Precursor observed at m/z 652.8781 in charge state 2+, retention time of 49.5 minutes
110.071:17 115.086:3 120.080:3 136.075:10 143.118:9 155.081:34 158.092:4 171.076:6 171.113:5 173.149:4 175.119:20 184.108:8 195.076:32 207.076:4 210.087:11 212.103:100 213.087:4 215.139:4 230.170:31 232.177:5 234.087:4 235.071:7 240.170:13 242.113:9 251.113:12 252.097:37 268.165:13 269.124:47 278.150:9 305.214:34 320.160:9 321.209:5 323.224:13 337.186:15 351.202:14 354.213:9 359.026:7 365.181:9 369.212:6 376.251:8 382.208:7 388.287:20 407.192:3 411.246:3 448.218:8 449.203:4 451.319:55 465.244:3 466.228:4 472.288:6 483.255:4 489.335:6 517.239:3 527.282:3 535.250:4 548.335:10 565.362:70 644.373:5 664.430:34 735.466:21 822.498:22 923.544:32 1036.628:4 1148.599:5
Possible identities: {"NPGITSAVNK[+304.2071]": "99%"}
Mods: a TMTpro tag on K10
Precursor mass error: -0.3 ppm
Intensity explained: 67%
Backbone bonds with an ion: 8 of 9
Measured neutral mass: 1303.742 Da
Order taken from the database: N1-P2
Interpreted peaks:
110.071 17 n/a
115.086 3 n/a
120.080 3 n/a
136.075 10 n/a
143.118 9 internal GI-28
155.081 34 internal PG
158.092 4 n/a
171.076 6 n/a
171.113 5 internal GI
173.149 4 n/a
175.119 20 n/a
184.108 8 a2
195.076 32 b2-17
207.076 4 n/a
210.087 11 n/a
212.103 100 b2
213.087 4 n/a
215.139 4 internal IT
230.170 31 n/a
232.177 5 n/a
234.087 4 n/a
235.071 7 n/a
240.170 13 n/a
242.113 9 n/a
251.113 12 b3-18
252.097 37 b3-17
268.165 13 internal PGI
269.124 47 b3
278.150 9 n/a
305.214 34 intact tag
320.160 9 n/a
321.209 5 n/a
323.224 13 n/a
337.186 15 n/a
351.202 14 n/a
354.213 9 a4
359.026 7 n/a
365.181 9 b4-17
369.212 6 internal PGIT
376.251 8 n/a
382.208 7 b4
388.287 20 n/a
407.192 3 n/a
411.246 3 n/a
448.218 8 n/a
449.203 4 n/a
451.319 55 y1
465.244 3 b5-18
466.228 4 b5-17
472.288 6 n/a
483.255 4 b5
489.335 6 n/a
517.239 3 n/a
527.282 3 internal PGITSA
535.250 4 n/a
548.335 10 y2-17
565.362 70 y2
644.373 5 n/a
664.430 34 y3
735.466 21 y4
822.498 22 y5
923.544 32 y6
1036.628 4 y7
1148.599 5 n/a

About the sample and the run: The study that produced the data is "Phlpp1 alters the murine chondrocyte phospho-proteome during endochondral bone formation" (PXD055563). Taxonomy: Mus musculus. Experimental condition: material: chondrocytes; extract: total protein (unenriched); fraction: 09. The enzyme used for digestion was trypsin. Spectra were acquired on Orbitrap Fusion Lumos.